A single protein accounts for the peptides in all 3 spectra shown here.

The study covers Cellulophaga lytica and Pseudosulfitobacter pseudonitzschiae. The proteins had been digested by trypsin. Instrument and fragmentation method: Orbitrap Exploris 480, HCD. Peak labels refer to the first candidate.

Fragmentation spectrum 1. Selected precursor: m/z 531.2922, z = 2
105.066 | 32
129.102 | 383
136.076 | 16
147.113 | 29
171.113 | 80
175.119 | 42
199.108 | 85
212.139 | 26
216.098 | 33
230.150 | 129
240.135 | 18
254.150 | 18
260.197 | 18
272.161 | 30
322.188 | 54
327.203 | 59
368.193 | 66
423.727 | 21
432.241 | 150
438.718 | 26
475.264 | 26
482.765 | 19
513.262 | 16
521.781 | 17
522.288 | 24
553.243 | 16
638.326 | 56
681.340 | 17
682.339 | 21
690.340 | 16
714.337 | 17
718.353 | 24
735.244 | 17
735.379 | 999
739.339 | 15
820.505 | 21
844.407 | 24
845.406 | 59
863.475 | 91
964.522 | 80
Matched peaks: 175.12: y1, 475.26: y4, 638.33: y5, 735.38: y6, 368.19: y6(2+), 863.48: y7, 432.24: y7(2+), 964.52: y8, 482.77: y8(2+), 199.11: b2, 327.20: b3, 718.35: y6-NH3, 423.73: y7-NH3(2+), 171.11: a2, 522.29: parent-H2O(2+), 212.14: internal TK-H2O, 230.15: internal TK, 136.08: imm Y
Putative peptide: PTKPYATQR [very strong, 99%]

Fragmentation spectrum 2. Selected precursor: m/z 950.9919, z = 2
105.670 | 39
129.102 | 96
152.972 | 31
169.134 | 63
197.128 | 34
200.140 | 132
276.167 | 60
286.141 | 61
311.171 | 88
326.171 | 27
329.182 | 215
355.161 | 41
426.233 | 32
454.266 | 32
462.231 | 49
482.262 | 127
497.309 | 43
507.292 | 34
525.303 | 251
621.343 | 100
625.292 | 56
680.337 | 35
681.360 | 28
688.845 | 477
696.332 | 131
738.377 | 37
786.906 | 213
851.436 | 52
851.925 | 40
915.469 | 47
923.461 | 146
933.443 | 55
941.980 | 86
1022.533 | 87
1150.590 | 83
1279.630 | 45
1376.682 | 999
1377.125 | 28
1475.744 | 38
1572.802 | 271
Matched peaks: 276.17: y2, 462.23: y4, 625.29: y5, 696.33: y6, 923.46: y8, 1022.53: y9, 1150.59: y10, 1279.63: y11, 1376.68: y12, 688.85: y12(2+), 1475.74: y13, 738.38: y13(2+), 1572.80: y14, 786.91: y14(2+), 915.47: y16(2+), 200.14: b2, 329.18: b3, 426.23: b4, 525.30: b5, 680.34: y12-NH3(2+), 311.17: b3-H2O, 507.29: b5-H2O, 497.31: a5, 941.98: parent-H2O(2+), 169.13: internal PV-CO, 197.13: internal PV, 326.17: internal EPV, 355.16: internal PEQ, 454.27: internal KEPV, 681.36: internal PEQVNI
Putative peptide: AKEPVPEQVNIAYGETR [very strong, 99%]

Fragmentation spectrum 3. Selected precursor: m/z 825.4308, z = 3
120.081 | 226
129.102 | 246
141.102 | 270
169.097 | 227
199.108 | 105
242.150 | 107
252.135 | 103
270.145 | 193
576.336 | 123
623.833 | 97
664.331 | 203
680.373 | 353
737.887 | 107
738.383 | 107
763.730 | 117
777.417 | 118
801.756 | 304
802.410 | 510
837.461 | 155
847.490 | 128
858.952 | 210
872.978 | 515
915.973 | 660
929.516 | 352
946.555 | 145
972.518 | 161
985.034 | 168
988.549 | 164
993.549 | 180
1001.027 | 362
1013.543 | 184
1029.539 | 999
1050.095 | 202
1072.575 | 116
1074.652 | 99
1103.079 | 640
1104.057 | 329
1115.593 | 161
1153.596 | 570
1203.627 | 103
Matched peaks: 623.83: y11(2+), 680.37: y12(2+), 737.89: y13(2+), 802.41: y14(2+), 858.95: y15(2+), 915.97: y16(2+), 972.52: y17(2+), 1001.03: y18(2+), 1029.54: y19(2+), 1103.08: y20(2+), 1153.60: y21(2+), 801.76: y22(3+), 169.10: b2, 270.15: b3, 252.14: b3-H2O, 141.10: a2, 242.15: a3, 199.11: internal PT, 120.08: imm F, 738.38: y13(2+) iso1
Putative peptide: APTFGGINLEDISAPAAFEIERR [very strong, 99%]

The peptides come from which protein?
Malic protein NAD-binding protein (Celly_1875, F0RCK1, Cellulophaga lytica).

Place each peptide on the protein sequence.
PTKPYATQR (26-34), APTFGGINLEDISAPAAFEIERR (128-150), AKEPVPEQVNIAYGETR (354-370).

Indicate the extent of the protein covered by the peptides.
6%, that is 49 of 764 residues.